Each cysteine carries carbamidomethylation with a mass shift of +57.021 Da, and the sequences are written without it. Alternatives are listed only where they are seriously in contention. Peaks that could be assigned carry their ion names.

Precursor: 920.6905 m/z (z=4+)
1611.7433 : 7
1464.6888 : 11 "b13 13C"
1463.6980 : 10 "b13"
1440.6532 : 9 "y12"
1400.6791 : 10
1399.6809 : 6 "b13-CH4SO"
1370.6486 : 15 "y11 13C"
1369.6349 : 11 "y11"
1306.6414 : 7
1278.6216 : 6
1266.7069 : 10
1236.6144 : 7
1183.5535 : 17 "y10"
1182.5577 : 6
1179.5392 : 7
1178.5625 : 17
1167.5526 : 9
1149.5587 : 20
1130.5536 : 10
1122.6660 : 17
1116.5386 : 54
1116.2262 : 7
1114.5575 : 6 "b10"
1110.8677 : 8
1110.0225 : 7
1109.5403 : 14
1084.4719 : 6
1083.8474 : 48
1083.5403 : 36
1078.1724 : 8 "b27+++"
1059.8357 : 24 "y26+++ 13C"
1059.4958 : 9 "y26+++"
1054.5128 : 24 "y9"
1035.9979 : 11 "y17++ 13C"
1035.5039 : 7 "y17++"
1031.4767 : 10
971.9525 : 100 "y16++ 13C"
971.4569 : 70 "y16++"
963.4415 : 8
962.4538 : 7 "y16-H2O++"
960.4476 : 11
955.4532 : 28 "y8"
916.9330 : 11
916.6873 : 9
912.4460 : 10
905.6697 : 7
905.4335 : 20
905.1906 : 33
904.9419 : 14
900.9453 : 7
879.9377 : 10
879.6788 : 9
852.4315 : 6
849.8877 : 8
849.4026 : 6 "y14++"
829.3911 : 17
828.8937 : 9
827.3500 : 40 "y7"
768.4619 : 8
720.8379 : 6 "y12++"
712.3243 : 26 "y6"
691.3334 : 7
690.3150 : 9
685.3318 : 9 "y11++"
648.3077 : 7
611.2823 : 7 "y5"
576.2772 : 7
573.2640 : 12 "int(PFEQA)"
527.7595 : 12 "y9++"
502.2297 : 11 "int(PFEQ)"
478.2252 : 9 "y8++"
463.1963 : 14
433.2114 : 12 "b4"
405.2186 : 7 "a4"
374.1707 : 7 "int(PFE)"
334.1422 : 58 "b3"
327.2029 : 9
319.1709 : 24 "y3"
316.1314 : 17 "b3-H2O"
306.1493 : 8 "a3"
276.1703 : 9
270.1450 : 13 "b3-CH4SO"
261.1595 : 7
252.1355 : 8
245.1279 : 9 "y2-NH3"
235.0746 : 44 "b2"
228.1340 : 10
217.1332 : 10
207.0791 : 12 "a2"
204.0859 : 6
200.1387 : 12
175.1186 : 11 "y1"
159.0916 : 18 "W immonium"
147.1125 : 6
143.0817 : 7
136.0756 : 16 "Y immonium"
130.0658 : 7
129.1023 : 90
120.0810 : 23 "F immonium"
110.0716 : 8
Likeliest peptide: M(ox)SVVAPVREEYADFKPFEQAWEVKDTYEGSR [0.99]
Elemental formula: C165H243N41O53S
Backbone bonds with an ion: 20 of 30
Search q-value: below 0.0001

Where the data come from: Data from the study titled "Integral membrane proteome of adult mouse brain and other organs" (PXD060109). Sample source (organism): Mus musculus. Recorded for this sample: genotype: wild type; material: forebrain; extract: integral membrane fraction (carbonate-extracted); time: adult. Cleaved with trypsin.